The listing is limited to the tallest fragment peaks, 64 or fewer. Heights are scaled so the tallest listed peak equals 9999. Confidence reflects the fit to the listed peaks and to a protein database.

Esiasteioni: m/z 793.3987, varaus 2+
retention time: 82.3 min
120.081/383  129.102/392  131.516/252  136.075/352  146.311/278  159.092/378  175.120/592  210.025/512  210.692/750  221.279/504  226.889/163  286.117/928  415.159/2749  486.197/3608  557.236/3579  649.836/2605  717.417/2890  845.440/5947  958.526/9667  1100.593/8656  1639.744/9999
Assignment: [Formyl]-AWEAAALEAQSVGVR, probability 0.90
Chemical formula: C69H108N20O23
Backbone bonds with an ion: 7 of 14
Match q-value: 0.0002
From protein: Uncharacterized protein (CHLRE_05g233305v5, A0A2K3DRU1)
Position in protein: 232-246
Protein's organism: Chlamydomonas reinhardtii
Measured neutral mass: 1584.783 Da
Order not shown by the fragments: A1-W2, E8-V14
Peak assignments:
W immonium 159.092
y1 175.120
b2 286.117
b3 415.159
b4 486.197
b5 557.236
y8 845.440
y9 958.526
y11 1100.593

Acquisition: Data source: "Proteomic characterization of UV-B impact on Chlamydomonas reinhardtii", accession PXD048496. This sample is of Chlamydomonas reinhardtii origin. The sample: material: cells, membrane-enriched pellet; treatment: UV-B; time: 16 h; medium: High Salt Medium. Digestion enzyme: trypsin. The measurements were made on Q Exactive HF.